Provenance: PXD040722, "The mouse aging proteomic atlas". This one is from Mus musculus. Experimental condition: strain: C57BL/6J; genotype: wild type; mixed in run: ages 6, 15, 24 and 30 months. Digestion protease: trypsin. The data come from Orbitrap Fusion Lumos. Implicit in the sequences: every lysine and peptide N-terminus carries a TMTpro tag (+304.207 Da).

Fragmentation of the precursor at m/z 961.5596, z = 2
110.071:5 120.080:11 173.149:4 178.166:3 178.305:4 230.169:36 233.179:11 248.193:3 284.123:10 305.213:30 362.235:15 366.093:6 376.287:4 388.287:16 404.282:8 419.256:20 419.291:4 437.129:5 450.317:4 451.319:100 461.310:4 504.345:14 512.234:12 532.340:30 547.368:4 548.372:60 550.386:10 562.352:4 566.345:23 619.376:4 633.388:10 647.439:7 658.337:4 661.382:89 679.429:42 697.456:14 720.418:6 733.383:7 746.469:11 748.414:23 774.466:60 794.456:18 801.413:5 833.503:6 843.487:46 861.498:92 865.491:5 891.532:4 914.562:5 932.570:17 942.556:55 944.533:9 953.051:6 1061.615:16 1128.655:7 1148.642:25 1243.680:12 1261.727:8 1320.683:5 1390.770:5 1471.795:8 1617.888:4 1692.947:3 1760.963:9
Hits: {"GGLEISVPADLDK": 0.99}
PTMs: only the fixed ones; Molecular formula: C73[13C]14H146N16[15N]4O27; Monoisotopic mass: 1921.1017 Da; Precursor error: +1.5 ppm; Explained intensity: 71%; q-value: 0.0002; Protein match: Utrophin (Utrn, E9Q6R7); Organism: Mus musculus; Observed mass: 1921.105 Da; Order not fixed by the main ion series: V7-P8
Assignments:
284.123: int PAD
305.213: tag ion
362.235: b1
419.256: b2
451.319: y1
504.345: a3
512.234: int PADLD
532.340: b3
566.345: y2
633.388: a4
661.382: b4
679.429: y3
746.469: a5
774.466: b5
794.456: y4
833.503: a6
843.487: b6-18
861.498: b6
865.491: y5
942.556: b7-18
944.533: y6-18
953.051: parent-17^2
1061.615: y7
1128.655: b9
1148.642: y8
1243.680: b10
1261.727: y9
1390.770: y10
1471.795: b12